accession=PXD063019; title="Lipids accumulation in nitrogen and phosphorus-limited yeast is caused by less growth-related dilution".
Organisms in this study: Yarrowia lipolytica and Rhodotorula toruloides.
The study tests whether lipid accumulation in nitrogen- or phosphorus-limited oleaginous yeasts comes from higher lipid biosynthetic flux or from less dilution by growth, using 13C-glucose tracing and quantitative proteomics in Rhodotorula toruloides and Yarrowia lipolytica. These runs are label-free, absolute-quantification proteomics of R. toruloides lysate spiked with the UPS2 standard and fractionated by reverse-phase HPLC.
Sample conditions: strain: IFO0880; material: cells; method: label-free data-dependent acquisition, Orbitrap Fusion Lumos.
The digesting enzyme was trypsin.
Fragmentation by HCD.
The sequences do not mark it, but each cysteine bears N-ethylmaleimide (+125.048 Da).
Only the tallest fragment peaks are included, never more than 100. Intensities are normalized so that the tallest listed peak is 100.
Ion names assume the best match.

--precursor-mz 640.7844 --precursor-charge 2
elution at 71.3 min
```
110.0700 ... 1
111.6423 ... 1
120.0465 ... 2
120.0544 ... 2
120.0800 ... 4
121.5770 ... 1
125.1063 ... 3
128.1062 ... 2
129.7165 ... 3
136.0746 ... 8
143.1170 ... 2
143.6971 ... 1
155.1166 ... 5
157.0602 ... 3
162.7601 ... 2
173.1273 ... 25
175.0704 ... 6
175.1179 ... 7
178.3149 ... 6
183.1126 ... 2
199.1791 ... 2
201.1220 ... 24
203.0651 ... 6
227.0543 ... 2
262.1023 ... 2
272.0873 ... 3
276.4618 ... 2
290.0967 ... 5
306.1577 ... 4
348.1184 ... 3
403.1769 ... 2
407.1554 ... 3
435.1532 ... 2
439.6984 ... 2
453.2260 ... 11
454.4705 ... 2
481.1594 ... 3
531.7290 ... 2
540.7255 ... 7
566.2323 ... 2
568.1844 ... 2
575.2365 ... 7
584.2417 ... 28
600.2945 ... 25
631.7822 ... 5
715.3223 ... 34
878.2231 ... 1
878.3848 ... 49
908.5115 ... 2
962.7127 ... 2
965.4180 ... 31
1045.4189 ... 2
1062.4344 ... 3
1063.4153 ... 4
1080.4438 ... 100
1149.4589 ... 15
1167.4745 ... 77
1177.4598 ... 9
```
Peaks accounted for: 175.1179 is y1 +R; 306.1577 is y2 +M; 453.2260 is y3 +F; 600.2945 is y4 +F; 715.3223 is y5 +D; 878.3848 is y6 +Y; 439.6984 is y6^2+; 965.4180 is y7 +S; 1080.4438 is y8 +N(deam); 540.7255 is y8^2+; 1167.4745 is y9 +S; 584.2417 is y9^2+; 201.1220 is b2 +LS; 403.1769 is b4 +N(deam)S; 1062.4344 is y8-H2O; 1063.4153 is y8-NH3; 1149.4589 is y9-H2O; 575.2365 is y9-H2O^2+; 183.1126 is b2-H2O; 173.1273 is a2; 631.7822 is p-H2O^2+; 175.0704 is int(SN(deam)-CO); 203.0651 is int(SN(deam)); 272.0873 is int(SN(deam)S-H2O); 290.0967 is int(SN(deam)S); 120.0800 is imm F; 136.0746 is imm Y
Likeliest peptide: LSN(deam)SYDFFMR
Reliability: 99%
Mods: deamidation on N3
Elemental formula: C58H81N13O18S
Matched intensity: 87%
Order not shown by the fragments: none